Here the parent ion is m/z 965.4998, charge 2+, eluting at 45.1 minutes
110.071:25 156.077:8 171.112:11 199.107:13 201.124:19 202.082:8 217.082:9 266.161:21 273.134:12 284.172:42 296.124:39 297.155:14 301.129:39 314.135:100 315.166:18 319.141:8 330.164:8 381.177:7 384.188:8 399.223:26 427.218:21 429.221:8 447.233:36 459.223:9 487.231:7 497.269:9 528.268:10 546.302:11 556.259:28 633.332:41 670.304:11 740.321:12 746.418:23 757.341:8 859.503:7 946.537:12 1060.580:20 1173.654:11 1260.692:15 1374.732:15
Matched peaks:
ion	m/z
y2 +HK	284.172
y3 +Y	447.233
y4 +V	546.302
y5 +S	633.332
y6 +I	746.418
y7 +I	859.503
y8 +S	946.537
y9 +N	1060.580
y10 +L	1173.654
y11 +S	1260.692
y12 +N	1374.732
b2 +PT	199.107
b3 +D	314.135
b4 +L	427.218
b5 +E	556.259
b6 +N	670.304
b7 +S	757.341
y2-H2O	266.161
y3-H2O	429.221
b3-H2O	296.124
a2	171.112
a4	399.223
a5	528.268
internal SL	201.124
internal NS	202.082
internal TD	217.082
internal YH-CO	273.134
internal NSL-H2O	297.155
internal YH	301.129
internal NSL	315.166
internal TDL	330.164
internal SVYH	487.231
H immonium	110.071
Rank 1: PTDLENSLNSIISVYHK
Certainty: 0.99
Modifications: none; Precursor error: +0.4 ppm; Share of listed intensity explained: 92%; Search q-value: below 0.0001; Organism: Oryctolagus cuniculus; Order taken from the database: P1-T2, H16-K17

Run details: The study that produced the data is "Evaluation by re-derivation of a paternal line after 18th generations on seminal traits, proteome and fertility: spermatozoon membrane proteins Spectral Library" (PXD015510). Biological source: Oryctolagus cuniculus cuniculus. Sample conditions: strain: paternal line R; material: spermatozoa. Proteins were subjected to digestion with trypsin. Instrument: TripleTOF 5600.